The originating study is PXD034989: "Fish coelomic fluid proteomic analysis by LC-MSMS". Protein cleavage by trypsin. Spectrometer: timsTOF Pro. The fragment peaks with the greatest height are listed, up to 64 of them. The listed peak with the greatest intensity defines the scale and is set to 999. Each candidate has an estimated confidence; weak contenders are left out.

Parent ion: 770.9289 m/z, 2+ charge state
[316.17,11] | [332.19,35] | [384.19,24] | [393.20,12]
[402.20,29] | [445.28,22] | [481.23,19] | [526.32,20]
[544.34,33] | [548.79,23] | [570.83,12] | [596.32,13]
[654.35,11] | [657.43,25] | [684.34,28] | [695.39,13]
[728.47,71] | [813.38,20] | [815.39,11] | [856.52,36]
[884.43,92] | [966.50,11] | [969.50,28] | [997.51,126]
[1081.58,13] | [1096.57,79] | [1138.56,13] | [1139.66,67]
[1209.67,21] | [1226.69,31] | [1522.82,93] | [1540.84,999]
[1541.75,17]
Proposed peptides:
1. KGESPWQALVLNAK, 0.99
Calculated mass: 1539.8409 Da
Error: +1.5 ppm
Share of listed intensity explained: 85%
Cleavages seen: 8 of 13
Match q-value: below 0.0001
Labelled peaks: 332.19 = y3; 445.28 = y4; 544.34 = y5; 657.43 = y6; 728.47 = y7; 856.52 = y8; 1139.66 = y10; 1226.69 = y11; 402.20 = b4; 813.38 = b7; 884.43 = b8; 997.51 = b9; 1096.57 = b10; 548.79 = b10^2; 1209.67 = b11; 384.19 = b4-H2O; 1540.84 = precursor; 596.32 = int. PWQAL; 695.39 = int. PWQALV